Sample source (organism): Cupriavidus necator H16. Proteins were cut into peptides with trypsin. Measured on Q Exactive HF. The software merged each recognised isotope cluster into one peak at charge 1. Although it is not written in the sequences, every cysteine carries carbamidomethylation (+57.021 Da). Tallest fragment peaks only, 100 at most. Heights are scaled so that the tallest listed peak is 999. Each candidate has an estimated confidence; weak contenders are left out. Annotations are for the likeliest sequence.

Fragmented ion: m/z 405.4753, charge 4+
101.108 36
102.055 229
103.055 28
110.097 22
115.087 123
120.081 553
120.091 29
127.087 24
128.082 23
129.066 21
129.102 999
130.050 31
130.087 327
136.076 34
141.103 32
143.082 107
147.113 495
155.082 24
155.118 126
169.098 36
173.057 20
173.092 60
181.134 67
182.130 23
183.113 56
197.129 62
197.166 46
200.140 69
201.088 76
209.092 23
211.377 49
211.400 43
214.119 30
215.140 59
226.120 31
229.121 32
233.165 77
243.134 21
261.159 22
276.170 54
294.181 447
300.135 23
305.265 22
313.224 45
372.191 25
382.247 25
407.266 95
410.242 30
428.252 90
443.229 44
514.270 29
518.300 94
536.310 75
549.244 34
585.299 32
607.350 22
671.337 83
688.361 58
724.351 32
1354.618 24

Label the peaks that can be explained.
129.10  y1-18
120.08  imm. F
147.11  y1
294.18  y2
130.09  y1-17
102.06  imm. E
115.09  internal-AA-28
143.08  internal-AA
407.27  y3
518.30  y4-18
428.25  b4
671.34  b7
233.17  internal-IF-28
201.09  internal-AE
536.31  y4
200.14  b2
173.09  internal-AE-28
215.14  internal-EI-28
183.11  b2-17
276.17  y2-18
313.22  b3
101.11  a1
229.12  internal-ID
410.24  b4-18
214.12  internal-AAA
372.19  internal-AGDK
182.13  b2-18
261.16  internal-IF
607.35  y5
129.07  internal-AG
243.13  internal-EI
173.06  internal-GD

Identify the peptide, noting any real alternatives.
1. KAIDAGDKAAAAEIFK | 99%

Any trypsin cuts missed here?
Yes; the enzyme missed 2, after K1 and K8.